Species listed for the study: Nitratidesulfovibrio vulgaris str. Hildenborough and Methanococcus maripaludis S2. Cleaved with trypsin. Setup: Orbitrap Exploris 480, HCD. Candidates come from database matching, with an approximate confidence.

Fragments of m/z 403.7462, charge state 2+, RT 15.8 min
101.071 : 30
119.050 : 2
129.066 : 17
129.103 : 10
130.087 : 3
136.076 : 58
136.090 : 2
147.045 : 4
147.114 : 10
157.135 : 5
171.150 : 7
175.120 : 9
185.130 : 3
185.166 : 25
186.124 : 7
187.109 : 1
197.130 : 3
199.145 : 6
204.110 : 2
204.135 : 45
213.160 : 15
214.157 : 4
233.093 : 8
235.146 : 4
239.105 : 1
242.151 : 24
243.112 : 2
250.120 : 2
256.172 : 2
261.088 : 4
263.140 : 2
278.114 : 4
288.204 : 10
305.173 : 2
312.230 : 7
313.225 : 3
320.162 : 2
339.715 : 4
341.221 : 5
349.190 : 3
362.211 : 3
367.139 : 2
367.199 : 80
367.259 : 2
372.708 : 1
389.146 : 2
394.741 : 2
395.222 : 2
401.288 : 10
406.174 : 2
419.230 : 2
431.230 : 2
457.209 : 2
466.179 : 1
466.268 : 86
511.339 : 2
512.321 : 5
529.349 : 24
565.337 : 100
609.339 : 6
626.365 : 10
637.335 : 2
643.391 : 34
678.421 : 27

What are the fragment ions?
y1 +K: 147.11
y2 +G: 204.14
y3 +Y: 367.20
y4 +V: 466.27
y5 +V: 565.34
y6 +I: 678.42
y6^2: 339.72
b2 +GA: 129.07
b3 +I: 242.15
b4 +V: 341.22
y1-H2O: 129.10
y1-NH3: 130.09
y2-H2O: 186.12
y2-NH3: 187.11
y3-H2O: 349.19
a2: 101.07
a3: 214.16
a4: 313.23
precursor-H2O^2: 394.74
internal AI-CO: 157.14
internal VV-CO: 171.15
internal AI: 185.13
internal IV-CO: 185.17
internal VV: 199.15
internal IV: 213.16
internal VY-CO: 235.15
internal VY: 263.14
internal IVV: 312.23
internal VYG: 320.16
internal VVY: 362.21
internal VVYG: 419.23
Imm-Y: 136.08

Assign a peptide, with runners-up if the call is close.
GAIVVYGK - 99%

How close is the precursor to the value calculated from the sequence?
Against the calculated m/z of 403.7422, the error is +10.0 ppm.